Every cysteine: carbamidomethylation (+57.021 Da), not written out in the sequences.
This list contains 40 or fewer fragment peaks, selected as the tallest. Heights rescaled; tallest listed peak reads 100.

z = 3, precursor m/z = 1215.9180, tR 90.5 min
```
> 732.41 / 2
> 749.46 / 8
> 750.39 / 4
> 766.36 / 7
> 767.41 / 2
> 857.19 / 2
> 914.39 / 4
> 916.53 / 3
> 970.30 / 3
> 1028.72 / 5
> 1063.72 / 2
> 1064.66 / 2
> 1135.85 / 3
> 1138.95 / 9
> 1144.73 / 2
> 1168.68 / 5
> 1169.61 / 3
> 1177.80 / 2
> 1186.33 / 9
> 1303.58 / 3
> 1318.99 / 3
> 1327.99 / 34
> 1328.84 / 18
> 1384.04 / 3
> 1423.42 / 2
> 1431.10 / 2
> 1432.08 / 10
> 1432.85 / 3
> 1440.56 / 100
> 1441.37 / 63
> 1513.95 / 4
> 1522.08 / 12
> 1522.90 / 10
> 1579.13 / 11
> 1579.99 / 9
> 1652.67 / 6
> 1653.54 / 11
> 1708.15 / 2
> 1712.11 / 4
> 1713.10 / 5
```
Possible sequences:
* NVQFNYPQPSVTDVTQN(deam)SFHN(deam)YFGGSEIVVAGK (confidence 0.60)
* NVQFNYPQPSVTDVTQN(deam)SFHNYFGGSEIVVAGK with an M+1 precursor (confidence 0.05)
* NVQFNYPQPSVTDVTQ(deam)NSFHN(deam)YFGGSEIVVAGK (confidence 0.05)
Precursor neutral mass: 3644.732 Da
Ions assigned for the first candidate: 749.46 b6-NH3, 750.39 b6-NH3 iso1, 766.36 b6, 767.41 b6 iso1, 857.19 y16²⁺, 914.39 y17²⁺, 916.53 y10, 1063.72 y11, 1064.66 y11 iso1, 1138.95 y31-H2O³⁺, 1186.33 y22²⁺, 1327.99 y25²⁺, 1432.08 y27-H2O²⁺ or y27-NH3²⁺, 1440.56 y27²⁺, 1579.13 y29²⁺, 1652.67 y30²⁺

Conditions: Protease for the digest: trypsin. Fragment spectra were generated by CID and measured on LTQ Orbitrap Velos. Fragment masses are of low resolution, good to about 0.5 m/z.